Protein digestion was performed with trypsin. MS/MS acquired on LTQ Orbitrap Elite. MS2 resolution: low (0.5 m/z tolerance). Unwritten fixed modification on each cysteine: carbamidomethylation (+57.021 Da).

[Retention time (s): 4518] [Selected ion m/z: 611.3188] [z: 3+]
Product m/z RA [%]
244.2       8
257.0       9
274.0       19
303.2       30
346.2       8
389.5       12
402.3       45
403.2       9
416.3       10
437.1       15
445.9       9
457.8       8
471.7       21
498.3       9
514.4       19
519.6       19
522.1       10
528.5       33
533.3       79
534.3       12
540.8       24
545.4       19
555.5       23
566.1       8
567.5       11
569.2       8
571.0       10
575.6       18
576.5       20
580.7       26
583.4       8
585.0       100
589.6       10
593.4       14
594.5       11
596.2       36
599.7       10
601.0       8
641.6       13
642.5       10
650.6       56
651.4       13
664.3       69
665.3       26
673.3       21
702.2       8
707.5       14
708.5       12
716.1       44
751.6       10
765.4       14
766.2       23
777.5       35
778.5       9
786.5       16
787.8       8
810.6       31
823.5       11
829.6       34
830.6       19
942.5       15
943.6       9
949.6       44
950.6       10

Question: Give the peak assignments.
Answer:
303.2	y2 +QR
402.3	y3 +V
533.3	y4 +M
664.3	y5 +M
777.5	y6 +L
389.5	y6++
445.9	y7++ +L
244.2	b2 +DK
942.5	b8
471.7	b8++
528.5	b9++ +L
585.0	b10++ +L
650.6	b11++ +M
716.1	b12++ +M
765.4	b13++ +V
829.6	b14++ +Q
403.2	y3 M+1
534.3	y4 M+1
665.3	y5 M+1
778.5	y6 M+1
943.6	b8 M+1

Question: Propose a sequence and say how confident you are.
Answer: DKDNVEQLLLMMVQR (confident)

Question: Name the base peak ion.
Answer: The ion b10++ accounts for m/z 585.0: the first 10 residues (DKDNVEQLLL), charge 2+.

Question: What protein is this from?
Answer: Uncharacterized protein (Tb06.4M18.830, Q584R8), residues 116 to 130.